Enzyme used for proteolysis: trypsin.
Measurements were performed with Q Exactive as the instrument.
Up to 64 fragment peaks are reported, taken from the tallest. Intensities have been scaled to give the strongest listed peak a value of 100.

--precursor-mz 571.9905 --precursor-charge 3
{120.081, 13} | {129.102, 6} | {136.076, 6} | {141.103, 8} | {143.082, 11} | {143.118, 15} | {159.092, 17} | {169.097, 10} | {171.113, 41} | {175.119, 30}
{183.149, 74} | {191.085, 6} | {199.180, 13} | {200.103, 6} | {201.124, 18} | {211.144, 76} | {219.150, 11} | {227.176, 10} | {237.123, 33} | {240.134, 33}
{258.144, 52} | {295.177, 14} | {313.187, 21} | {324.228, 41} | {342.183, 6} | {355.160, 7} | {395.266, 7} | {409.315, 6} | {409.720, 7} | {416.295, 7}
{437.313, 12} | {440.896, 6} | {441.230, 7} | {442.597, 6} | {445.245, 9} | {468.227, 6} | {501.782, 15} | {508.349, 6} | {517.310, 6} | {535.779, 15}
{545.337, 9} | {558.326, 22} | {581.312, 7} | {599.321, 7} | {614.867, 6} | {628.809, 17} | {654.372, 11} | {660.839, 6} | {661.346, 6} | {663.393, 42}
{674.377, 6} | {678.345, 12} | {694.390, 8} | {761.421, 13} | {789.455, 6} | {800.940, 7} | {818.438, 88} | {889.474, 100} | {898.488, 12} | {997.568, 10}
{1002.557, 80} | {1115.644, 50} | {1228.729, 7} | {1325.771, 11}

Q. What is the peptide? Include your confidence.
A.
1. LGSMPIILAGSEELKR (confident, 99%)

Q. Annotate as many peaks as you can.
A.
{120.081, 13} ? | {129.102, 6} ? | {136.076, 6} ? | {141.103, 8} ? | {143.082, 11} ? | {143.118, 15} a2 | {159.092, 17} ? | {169.097, 10} ? | {171.113, 41} b2 | {175.119, 30} y1
{183.149, 74} int(PI-CO) | {191.085, 6} ? | {199.180, 13} int(II-CO) | {200.103, 6} ? | {201.124, 18} ? | {211.144, 76} int(PI) | {219.150, 11} ? | {227.176, 10} int(II) | {237.123, 33} ? | {240.134, 33} b3-H2O
{258.144, 52} b3 | {295.177, 14} ? | {313.187, 21} ? | {324.228, 41} int(PII) | {342.183, 6} int(MPI) | {355.160, 7} ? | {395.266, 7} ? | {409.315, 6} ? | {409.720, 7} y7(2+) | {416.295, 7} y3
{437.313, 12} int(PIIL) | {440.896, 6} ? | {441.230, 7} ? | {442.597, 6} ? | {445.245, 9} y8(2+) | {468.227, 6} b5-H2O | {501.782, 15} y9(2+) | {508.349, 6} int(PIILA) | {517.310, 6} ? | {535.779, 15} ?
{545.337, 9} y4 | {558.326, 22} y10(2+) | {581.312, 7} b6-H2O | {599.321, 7} b6 | {614.867, 6} y11(2+) | {628.809, 17} ? | {654.372, 11} ? | {660.839, 6} ? | {661.346, 6} ? | {663.393, 42} y12(2+)
{674.377, 6} y5 | {678.345, 12} ? | {694.390, 8} b7-H2O | {761.421, 13} y6 | {789.455, 6} ? | {800.940, 7} y15(2+) | {818.438, 88} y7 | {889.474, 100} y8 | {898.488, 12} ? | {997.568, 10} ?
{1002.557, 80} y9 | {1115.644, 50} y10 | {1228.729, 7} y11 | {1325.771, 11} y12

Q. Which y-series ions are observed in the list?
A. y1, y3, y4, y5, y6, y7, y8, y9, y10, y11, y12 and y15.

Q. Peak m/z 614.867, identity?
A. Identity of m/z 614.867: y11(2+) - the last 11 residues (IILAGSEELKR), charge 2+.

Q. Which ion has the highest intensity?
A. That's y8 at m/z 889.474, in other words the last 8 residues (AGSEELKR), charge 1+.